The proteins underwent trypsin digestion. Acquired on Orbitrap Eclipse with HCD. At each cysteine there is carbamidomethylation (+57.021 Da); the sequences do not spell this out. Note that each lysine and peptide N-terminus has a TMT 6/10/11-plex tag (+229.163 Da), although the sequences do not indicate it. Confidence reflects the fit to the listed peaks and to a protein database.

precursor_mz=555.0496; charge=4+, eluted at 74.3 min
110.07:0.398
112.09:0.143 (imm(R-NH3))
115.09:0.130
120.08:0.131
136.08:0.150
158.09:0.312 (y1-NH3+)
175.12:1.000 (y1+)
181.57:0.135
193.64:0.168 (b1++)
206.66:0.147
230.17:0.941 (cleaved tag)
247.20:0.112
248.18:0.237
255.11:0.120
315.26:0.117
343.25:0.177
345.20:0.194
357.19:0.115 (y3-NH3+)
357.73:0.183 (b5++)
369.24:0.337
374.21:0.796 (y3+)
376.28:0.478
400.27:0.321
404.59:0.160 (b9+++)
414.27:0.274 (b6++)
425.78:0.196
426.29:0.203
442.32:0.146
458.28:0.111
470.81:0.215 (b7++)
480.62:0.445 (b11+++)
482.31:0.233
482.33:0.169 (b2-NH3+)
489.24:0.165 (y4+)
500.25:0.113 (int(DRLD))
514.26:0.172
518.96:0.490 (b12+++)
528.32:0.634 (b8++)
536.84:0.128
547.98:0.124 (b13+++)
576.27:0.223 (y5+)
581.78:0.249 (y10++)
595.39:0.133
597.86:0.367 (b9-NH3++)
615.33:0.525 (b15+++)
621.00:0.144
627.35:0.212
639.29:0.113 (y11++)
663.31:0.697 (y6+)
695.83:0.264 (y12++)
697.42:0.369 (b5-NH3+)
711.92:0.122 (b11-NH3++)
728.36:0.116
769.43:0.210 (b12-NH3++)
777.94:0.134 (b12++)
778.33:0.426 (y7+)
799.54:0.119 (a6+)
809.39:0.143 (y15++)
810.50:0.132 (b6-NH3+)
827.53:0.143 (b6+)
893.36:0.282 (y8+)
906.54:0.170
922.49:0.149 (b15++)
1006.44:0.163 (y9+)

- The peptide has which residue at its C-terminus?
  R, that is, arginine.

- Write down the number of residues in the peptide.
  Length: 18 residues.

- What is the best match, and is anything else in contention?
  RLTGGLLDRLDDSSDQAR
Estimated confidence: high

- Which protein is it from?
  Ankyrin-3 (Ank3, G5E8K5), residues 1801 to 1818.